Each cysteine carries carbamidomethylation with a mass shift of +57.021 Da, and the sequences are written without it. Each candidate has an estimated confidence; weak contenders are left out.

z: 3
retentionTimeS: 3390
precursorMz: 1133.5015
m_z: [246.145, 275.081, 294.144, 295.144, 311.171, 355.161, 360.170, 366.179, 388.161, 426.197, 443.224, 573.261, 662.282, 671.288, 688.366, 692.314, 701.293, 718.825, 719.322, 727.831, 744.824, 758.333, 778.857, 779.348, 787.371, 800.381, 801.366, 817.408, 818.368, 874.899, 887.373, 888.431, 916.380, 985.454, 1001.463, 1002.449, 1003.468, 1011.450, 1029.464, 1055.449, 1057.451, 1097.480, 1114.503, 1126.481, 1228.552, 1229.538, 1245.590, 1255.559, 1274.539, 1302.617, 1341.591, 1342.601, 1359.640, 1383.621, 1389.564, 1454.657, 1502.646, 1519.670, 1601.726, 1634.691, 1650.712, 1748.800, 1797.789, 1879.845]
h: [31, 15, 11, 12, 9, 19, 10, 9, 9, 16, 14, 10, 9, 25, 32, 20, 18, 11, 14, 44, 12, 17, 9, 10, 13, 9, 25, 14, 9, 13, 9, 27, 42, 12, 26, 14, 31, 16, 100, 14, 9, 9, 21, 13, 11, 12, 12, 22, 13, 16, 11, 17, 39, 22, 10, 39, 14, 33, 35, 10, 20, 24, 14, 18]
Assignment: LSQGDYDHLPEQAFFMCGGIEDAEKNAENL
Probability: 99%
Alternative assignments: -
Formula: C146H216N38O52S2 | Intensity explained: 73% | Protein's organism: Frankia alni
Fragment annotation:
- y2 +NL, 246.145
- y6, 688.366
- y7 +E, 817.408
- y9 +DA, 1003.468
- y11 +IE, 1245.590
- y12 +G, 1302.617
- y13 +G, 1359.640
- y14 +C, 1519.670
- y15 +M, 1650.712
- y16 +F, 1797.789
- b8, 916.380
- b9 +L, 1029.464
- b11 +PE, 1255.559
- b12 +Q, 1383.621
- b12^2, 692.314
- b13 +A, 1454.657
- b13^2, 727.831
- b14 +F, 1601.726
- b14^2, 801.366
- b15 +F, 1748.800
- b15^2, 874.899
- b16 +M, 1879.845
- y7-17, 800.381
- y9-18, 985.454
- y10-18, 1114.503
- y14-17, 1502.646
- y29-17^2, 1634.691
- b3-18, 311.171
- b9-18, 1011.450
- b13-18^2, 718.825
- b13-17^2, 719.322
- a9, 1001.463
- internal CGG, 275.081
- internal FF, 295.144
- internal PEQ, 355.161
- internal DHL, 366.179
- internal PEQA, 426.197
- internal AEKN, 443.224

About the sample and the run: Derived from Frankia alni ACN14a. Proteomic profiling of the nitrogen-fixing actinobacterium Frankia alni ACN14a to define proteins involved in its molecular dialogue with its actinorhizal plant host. Sample conditions: strain: ACN14a. Cleaved with trypsin. Instrument for these spectra: Q Exactive.